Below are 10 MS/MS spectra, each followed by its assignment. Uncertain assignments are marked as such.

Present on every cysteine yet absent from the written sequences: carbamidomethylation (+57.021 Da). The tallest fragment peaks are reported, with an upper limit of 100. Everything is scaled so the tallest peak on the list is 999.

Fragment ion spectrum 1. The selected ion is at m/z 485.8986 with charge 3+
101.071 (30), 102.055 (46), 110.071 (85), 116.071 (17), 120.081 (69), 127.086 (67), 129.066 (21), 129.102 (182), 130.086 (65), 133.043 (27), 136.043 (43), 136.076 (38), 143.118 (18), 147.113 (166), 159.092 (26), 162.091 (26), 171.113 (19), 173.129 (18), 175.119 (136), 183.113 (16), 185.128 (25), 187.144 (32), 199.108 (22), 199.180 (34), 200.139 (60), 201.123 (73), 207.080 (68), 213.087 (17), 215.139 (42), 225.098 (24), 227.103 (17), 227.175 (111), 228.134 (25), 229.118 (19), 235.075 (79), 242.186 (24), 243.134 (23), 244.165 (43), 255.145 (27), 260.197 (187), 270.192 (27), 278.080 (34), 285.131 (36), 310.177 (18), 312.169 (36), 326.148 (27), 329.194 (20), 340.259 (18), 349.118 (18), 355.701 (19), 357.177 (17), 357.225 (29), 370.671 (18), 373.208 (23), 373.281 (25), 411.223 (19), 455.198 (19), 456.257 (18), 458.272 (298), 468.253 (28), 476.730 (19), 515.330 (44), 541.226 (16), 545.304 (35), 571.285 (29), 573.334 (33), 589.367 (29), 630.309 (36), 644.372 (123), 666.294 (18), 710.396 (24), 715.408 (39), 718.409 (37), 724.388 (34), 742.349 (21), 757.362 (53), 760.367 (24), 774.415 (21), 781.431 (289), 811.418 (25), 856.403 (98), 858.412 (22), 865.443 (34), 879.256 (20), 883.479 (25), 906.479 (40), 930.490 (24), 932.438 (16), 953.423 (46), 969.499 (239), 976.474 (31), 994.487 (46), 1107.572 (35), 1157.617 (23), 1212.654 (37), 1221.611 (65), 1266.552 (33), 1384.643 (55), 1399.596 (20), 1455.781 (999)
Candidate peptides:
- AM[Dioxidation]NLEM[Oxidation]ESNLKK: very weak
Peak assignments:
| m/z | ion |
|---|---|
| 102.055 | imm E |
| 129.102 | y1-H2O |
| 130.086 | y1-NH3 |
| 147.113 | y1 |
| 207.080 | a2 |
| 235.075 | b2 |
| 349.118 | b3 |
| 589.367 | y5 |
| 718.409 | y6 |
| 865.443 | y7 |
| 930.490 | y8-CH4SO |
| 976.474 | y8-H2O |
| 994.487 | y8 |
| 1107.572 | y9 |
| 1157.617 | y10-CH4SO |
| 1221.611 | y10 |
| 1384.643 | y11 |

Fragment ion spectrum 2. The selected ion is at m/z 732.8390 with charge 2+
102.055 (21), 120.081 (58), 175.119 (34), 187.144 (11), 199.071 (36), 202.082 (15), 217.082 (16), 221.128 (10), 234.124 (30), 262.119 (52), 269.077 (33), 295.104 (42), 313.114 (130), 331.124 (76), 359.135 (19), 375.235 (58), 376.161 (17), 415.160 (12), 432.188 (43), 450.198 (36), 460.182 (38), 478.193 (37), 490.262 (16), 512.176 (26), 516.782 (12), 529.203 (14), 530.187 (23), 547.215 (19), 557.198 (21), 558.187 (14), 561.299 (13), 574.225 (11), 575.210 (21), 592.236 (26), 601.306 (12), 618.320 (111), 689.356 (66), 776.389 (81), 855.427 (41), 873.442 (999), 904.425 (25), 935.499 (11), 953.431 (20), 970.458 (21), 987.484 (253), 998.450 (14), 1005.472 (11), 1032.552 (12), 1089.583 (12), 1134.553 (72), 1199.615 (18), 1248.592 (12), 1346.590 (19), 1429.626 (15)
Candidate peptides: unknown

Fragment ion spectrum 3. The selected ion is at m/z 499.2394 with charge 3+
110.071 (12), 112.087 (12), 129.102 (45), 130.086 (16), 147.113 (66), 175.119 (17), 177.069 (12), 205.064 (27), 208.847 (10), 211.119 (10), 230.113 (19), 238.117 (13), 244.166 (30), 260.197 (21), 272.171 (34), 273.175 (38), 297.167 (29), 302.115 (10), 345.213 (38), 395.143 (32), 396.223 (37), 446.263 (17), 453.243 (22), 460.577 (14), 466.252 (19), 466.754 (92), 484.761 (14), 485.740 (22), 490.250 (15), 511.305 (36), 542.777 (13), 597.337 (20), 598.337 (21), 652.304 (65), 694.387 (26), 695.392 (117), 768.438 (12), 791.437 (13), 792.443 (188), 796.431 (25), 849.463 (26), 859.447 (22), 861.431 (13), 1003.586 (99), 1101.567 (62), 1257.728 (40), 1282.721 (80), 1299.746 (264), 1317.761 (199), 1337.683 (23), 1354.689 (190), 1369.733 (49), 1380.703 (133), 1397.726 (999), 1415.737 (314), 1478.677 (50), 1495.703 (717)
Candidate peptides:
- MDPDFPPPEPVPR via the M+2 peak: weak
- KSNFCSYWYLK: very weak
Peak assignments for the leading candidate:
| m/z | ion |
|---|---|
| 112.087 | imm R-NH3 |
| 175.119 | y1 |
| 272.171 | y2 |
| 396.223 | y7++ |
| 597.337 | y5 |
| 598.337 | y5 13C |
| 694.387 | y6 |
| 695.392 | y6 13C |
| 791.437 | y7 |
| 792.443 | y7 13C |

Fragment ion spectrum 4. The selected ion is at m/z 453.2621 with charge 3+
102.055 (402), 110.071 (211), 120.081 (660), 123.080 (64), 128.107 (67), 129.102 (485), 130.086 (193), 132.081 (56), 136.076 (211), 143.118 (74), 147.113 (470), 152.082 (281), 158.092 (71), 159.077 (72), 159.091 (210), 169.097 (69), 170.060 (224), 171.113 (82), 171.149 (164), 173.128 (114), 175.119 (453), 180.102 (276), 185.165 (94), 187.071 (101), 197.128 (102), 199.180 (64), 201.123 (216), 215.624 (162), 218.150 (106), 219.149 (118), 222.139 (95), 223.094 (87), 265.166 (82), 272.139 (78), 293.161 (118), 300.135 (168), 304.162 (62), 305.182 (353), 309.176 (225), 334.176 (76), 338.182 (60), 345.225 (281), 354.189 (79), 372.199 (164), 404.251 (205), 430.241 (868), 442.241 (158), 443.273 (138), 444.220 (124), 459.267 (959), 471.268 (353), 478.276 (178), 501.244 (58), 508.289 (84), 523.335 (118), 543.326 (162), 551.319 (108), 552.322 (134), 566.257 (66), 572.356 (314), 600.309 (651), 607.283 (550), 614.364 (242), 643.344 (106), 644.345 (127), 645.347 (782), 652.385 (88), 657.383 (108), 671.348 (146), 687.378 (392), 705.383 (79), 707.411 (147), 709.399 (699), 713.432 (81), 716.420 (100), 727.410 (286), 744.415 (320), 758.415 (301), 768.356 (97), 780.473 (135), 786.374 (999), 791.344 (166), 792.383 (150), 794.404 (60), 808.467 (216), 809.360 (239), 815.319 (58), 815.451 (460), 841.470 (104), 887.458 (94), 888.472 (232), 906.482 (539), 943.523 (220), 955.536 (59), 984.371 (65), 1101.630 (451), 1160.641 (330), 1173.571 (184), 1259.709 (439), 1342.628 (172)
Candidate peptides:
- TGHLVHVAIPASR: very strong
Mods: none
Chemical formula: C60H100N20O16
Error: +1.4 ppm
Termini: one end was not made by the enzyme
Order taken from the database: T1-G2, H3-V5, P10-S12
Peak assignments:
| m/z | ion |
|---|---|
| 110.071 | imm H |
| 158.092 | y1-NH3 |
| 159.077 | b2 |
| 175.119 | y1 |
| 215.624 | y4++ |
| 430.241 | y4 |
| 508.289 | b5 |
| 543.326 | y5 |
| 614.364 | y6 |
| 645.347 | b6 |
| 713.432 | y7 |
| 716.420 | a7 |
| 744.415 | b7 |
| 815.451 | b8 |

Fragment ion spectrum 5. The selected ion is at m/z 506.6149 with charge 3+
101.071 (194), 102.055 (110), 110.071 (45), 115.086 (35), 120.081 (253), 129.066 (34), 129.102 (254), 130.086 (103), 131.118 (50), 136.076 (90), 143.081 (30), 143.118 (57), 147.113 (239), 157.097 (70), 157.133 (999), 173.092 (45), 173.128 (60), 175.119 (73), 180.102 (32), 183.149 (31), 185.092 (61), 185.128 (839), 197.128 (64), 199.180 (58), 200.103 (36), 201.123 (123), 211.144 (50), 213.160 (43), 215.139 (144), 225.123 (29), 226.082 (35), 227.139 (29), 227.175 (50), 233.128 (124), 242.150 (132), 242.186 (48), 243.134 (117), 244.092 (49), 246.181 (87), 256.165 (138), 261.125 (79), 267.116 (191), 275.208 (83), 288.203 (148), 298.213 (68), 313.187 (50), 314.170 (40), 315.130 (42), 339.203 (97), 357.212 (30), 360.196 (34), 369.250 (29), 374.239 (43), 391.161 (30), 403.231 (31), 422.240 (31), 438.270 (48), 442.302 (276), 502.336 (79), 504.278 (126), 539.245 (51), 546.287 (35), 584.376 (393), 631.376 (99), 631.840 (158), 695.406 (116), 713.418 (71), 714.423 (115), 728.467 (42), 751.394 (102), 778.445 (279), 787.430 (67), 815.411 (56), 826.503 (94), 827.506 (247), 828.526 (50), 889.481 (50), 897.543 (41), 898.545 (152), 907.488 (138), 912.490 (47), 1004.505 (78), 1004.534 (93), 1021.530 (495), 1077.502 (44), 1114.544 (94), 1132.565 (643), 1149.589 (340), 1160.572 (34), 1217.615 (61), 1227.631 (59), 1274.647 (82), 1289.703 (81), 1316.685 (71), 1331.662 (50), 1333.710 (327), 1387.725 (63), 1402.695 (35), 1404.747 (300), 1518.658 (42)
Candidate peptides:
- LAALQNEFENVK[Methyl]K: very weak
- LAALQNEFE[Methyl]NVKK: very weak
Peak assignments for the leading candidate:
| m/z | ion |
|---|---|
| 101.071 | imm Q |
| 102.055 | imm E |
| 115.086 | int. AA-CO |
| 120.081 | imm F |
| 129.102 | y1-H2O |
| 130.086 | y1-NH3 |
| 143.081 | int. AA |
| 147.113 | y1 |
| 157.133 | a2 |
| 185.128 | b2 |
| 226.082 | int. NE-H2O |
| 242.150 | int. LQ |
| 242.186 | int. VK[Methyl] |
| 244.092 | int. NE |
| 256.165 | b3 |
| 313.187 | int. ALQ |
| 369.250 | b4 |
| 391.161 | int. NEF |
| 502.336 | y4 |
| 631.376 | y5 |
| 631.840 | y10++ |
| 778.445 | y6 |
| 889.481 | y7-H2O |
| 907.488 | y7 |
| 1004.505 | y8-NH3 |
| 1021.530 | y8 |
| 1132.565 | y9-NH3 |
| 1149.589 | y9 |
| 1316.685 | y11-NH3 |
| 1333.710 | y11 |
| 1387.725 | y12-NH3 |
| 1404.747 | y12 |

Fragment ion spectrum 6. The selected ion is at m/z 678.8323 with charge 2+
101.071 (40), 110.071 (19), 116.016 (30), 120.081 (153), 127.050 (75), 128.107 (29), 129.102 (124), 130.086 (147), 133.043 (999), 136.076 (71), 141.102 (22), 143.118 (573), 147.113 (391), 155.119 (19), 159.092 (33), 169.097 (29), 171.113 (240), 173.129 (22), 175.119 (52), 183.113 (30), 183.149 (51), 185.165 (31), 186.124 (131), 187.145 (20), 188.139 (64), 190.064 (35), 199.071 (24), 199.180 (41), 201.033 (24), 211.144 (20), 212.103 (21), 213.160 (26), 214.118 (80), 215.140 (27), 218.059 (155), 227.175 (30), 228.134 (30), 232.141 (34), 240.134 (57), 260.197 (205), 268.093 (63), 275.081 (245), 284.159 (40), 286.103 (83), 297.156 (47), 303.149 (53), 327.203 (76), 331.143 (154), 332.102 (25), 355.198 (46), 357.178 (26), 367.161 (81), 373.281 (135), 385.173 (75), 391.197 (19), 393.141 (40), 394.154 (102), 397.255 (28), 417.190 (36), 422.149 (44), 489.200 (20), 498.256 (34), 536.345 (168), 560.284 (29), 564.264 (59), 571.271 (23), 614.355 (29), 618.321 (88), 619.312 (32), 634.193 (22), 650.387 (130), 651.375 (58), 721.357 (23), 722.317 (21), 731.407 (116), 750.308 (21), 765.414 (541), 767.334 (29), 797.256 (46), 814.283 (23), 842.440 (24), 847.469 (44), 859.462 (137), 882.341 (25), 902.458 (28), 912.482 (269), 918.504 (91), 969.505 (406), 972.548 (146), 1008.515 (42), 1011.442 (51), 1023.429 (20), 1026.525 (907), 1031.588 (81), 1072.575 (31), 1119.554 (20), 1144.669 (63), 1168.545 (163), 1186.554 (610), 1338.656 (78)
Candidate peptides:
- GLCGGFN[Deamidated]NYLIK: moderate
- GLCGGFNN[Deamidated]YLIK: very weak
Peak assignments for the leading candidate:
| m/z | ion |
|---|---|
| 120.081 | imm F |
| 129.102 | y1-H2O |
| 130.086 | y1-NH3 |
| 133.043 | imm C(cam) |
| 136.076 | imm Y |
| 143.118 | a2 |
| 147.113 | y1 |
| 171.113 | b2 |
| 190.064 | int. CG-CO |
| 199.180 | int. LI-CO |
| 218.059 | int. CG |
| 227.175 | int. LI |
| 260.197 | y2 |
| 275.081 | int. CGG |
| 303.149 | a3 |
| 331.143 | b3 |
| 373.281 | y3 |
| 391.197 | int. NYL |
| 393.141 | int. N[Deamidated]NY |
| 422.149 | int. CGGF |
| 536.345 | y4 |
| 650.387 | y5 |
| 765.414 | y6 |
| 912.482 | y7 |
| 969.505 | y8 |
| 1026.525 | y9 |
| 1186.554 | y10 |

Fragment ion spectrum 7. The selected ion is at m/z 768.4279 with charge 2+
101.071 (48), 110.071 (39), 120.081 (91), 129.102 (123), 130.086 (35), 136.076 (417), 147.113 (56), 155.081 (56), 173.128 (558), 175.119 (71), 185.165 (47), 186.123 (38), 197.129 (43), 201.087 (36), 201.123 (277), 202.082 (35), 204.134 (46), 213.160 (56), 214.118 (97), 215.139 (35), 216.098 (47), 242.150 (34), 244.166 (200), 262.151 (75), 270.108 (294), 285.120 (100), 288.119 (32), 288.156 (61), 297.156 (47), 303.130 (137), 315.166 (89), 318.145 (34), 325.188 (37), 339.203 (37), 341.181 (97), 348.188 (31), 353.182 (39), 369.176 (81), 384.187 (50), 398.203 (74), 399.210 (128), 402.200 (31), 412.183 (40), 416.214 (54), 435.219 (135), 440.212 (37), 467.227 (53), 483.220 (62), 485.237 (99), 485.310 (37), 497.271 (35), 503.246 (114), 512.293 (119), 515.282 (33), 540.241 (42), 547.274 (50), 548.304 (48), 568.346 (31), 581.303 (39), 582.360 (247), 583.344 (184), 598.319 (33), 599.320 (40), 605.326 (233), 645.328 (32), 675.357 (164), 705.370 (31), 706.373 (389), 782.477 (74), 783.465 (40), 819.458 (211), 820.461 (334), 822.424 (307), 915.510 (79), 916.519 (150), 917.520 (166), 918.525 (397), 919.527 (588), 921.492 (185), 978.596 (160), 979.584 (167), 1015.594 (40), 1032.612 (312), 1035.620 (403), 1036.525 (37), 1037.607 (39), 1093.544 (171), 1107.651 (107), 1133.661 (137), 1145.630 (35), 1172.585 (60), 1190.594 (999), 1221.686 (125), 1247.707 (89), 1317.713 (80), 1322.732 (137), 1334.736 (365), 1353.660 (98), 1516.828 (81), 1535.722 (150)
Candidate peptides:
- GGVTN[Deamidated]AGPVTVPQLPK: strong
Mods: deamidation on N5
Chemical formula: C68H114N18O22
Error: +3.7 ppm
Order taken from the database: G1-V3, N5-A6, P8-V9, T10-V11, Q13-L14
Peak assignments:
| m/z | ion |
|---|---|
| 101.071 | imm Q |
| 129.102 | y1-H2O |
| 130.086 | y1-NH3 |
| 147.113 | y1 |
| 186.123 | a3 |
| 214.118 | b3 |
| 244.166 | y2 |
| 297.156 | b4-H2O |
| 315.166 | b4 |
| 412.183 | b5-H2O |
| 483.220 | b6-H2O |
| 485.310 | y4 |
| 540.241 | b7-H2O |
| 582.360 | y5 |
| 782.477 | y7 |
| 978.596 | y9 |
| 1035.620 | y10 |
| 1221.686 | y12 |
| 1322.732 | y13 |

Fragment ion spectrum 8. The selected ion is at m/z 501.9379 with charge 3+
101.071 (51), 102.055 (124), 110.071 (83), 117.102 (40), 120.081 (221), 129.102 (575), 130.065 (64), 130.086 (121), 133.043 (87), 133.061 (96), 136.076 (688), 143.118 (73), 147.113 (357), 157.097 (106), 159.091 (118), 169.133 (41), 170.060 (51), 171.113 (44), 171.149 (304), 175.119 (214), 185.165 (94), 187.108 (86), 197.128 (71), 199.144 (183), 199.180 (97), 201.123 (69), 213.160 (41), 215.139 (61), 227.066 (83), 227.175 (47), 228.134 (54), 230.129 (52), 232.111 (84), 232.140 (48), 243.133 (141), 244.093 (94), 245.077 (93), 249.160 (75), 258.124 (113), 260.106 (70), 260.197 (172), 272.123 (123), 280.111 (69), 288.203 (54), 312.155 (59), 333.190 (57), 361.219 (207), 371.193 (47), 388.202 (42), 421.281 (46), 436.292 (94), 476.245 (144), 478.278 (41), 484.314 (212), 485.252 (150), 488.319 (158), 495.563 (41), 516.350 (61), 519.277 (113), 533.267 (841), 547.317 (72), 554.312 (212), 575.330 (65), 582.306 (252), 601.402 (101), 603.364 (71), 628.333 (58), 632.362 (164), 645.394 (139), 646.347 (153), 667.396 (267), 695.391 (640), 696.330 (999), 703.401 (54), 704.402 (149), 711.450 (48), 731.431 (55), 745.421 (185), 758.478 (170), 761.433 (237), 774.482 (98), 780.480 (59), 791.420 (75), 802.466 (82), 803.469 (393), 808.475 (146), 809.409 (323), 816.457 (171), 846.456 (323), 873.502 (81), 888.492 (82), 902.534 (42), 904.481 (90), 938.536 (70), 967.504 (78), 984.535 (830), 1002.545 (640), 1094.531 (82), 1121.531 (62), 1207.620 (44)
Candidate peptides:
- CVKPPIIYGDVSR: very strong
Mods: only the fixed ones
Chemical formula: C67H110N18O19S
Error: +0.2 ppm
Order taken from the database: C1-V2, V11-S12
Peak assignments:
| m/z | ion |
|---|---|
| 133.043 | a1 |
| 136.076 | imm Y |
| 175.119 | y1 |
| 232.111 | a2 |
| 243.133 | b4++ |
| 260.106 | b2 |
| 272.123 | int. GDV |
| 361.219 | y3 |
| 388.202 | b3 |
| 421.281 | int. PPII |
| 436.292 | int. KPPI |
| 476.245 | y4 |
| 485.252 | b4 |
| 533.267 | y5 |
| 554.312 | a5 |
| 582.306 | b5 |
| 667.396 | a6 |
| 695.391 | b6 |
| 696.330 | y6 |
| 780.480 | a7 |
| 808.475 | b7 |
| 809.409 | y7 |
| 904.481 | y8-H2O |

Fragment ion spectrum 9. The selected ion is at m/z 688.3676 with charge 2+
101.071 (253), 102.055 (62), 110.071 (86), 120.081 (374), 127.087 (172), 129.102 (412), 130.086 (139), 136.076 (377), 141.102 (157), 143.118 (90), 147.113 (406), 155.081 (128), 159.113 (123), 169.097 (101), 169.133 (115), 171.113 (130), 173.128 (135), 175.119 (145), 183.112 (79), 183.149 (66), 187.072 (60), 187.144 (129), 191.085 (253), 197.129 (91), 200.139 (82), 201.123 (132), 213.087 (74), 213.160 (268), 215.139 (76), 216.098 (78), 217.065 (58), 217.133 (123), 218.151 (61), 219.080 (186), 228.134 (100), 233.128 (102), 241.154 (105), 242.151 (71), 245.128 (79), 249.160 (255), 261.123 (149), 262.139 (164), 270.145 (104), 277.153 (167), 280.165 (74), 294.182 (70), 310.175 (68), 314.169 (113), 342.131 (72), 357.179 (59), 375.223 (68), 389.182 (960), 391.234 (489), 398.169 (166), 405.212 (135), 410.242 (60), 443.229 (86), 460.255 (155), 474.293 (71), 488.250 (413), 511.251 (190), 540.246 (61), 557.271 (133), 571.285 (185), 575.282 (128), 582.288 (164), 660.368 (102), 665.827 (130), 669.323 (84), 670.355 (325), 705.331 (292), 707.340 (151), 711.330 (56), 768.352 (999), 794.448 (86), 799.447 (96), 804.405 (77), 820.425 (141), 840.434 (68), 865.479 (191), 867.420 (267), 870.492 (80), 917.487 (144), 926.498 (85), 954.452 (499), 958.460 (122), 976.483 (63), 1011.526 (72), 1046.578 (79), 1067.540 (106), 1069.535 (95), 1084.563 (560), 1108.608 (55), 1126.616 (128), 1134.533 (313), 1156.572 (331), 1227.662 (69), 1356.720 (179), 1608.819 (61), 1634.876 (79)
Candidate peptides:
- [Delta:H(2)C(2)]-AADNIAANLYSVK: weak
Peak assignments:
| m/z | ion |
|---|---|
| 129.102 | y1-H2O |
| 130.086 | y1-NH3 |
| 136.076 | imm Y |
| 141.102 | a2 |
| 147.113 | y1 |
| 169.097 | b2 |
| 398.169 | b4 |
| 511.251 | b5 |
| 582.288 | b6 |
| 794.448 | y7 |
| 865.479 | y8 |

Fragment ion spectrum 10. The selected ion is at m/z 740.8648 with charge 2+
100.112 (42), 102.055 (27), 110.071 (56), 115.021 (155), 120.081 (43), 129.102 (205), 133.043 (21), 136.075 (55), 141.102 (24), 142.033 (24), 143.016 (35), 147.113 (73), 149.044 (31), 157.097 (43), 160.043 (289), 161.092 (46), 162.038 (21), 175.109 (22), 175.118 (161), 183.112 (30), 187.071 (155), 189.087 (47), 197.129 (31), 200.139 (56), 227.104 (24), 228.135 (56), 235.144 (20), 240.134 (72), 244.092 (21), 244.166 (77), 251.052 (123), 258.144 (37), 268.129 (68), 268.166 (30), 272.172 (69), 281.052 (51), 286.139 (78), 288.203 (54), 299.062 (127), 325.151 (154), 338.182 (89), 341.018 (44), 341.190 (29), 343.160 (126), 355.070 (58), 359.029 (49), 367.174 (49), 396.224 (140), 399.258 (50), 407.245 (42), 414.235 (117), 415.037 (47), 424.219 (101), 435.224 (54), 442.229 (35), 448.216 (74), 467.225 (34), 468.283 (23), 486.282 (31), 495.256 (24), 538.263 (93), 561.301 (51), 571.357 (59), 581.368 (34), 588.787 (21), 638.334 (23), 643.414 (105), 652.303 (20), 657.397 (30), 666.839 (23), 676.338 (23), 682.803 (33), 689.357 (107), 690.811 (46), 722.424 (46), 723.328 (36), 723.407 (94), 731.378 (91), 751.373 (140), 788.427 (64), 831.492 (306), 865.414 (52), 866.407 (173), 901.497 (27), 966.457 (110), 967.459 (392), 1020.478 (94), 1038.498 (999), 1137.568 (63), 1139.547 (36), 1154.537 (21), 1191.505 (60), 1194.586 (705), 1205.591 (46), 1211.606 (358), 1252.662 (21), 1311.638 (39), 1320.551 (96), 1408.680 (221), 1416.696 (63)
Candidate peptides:
- EGVGVATN[Deamidated]NVAEYR via the M+1 peak: strong
Mods: deamidation on N8
Chemical formula: C62H98N18O24
Order taken from the database: E1-G2, N9-V10
Peak assignments:
| m/z | ion |
|---|---|
| 102.055 | a1 |
| 129.102 | int. GV-CO |
| 136.075 | imm Y |
| 157.097 | int. GV |
| 175.118 | y1 |
| 187.071 | b2 |
| 228.135 | int. GVA |
| 258.144 | a3 |
| 268.129 | b3-H2O |
| 286.139 | b3 |
| 325.151 | b4-H2O |
| 338.182 | y2 |
| 343.160 | b4 |
| 414.235 | a5 |
| 424.219 | b5-H2O |
| 442.229 | b5 |
| 467.225 | y3 |
| 495.256 | b6-H2O |
| 538.263 | y4 |
| 588.787 | y11-H2O++ |
| 666.839 | y13-H2O++ |
| 751.373 | y6 |
| 866.407 | y7 |
| 967.459 | y8 |
| 1020.478 | y9-H2O |
| 1038.498 | y9 |
| 1137.568 | y10 |
| 1194.586 | y11 |

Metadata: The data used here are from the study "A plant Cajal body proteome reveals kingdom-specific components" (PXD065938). Taxonomy: Nicotiana benthamiana. Digestion enzyme: trypsin. Fragment peaks have been charge-reduced to 1+ wherever their charge could be determined.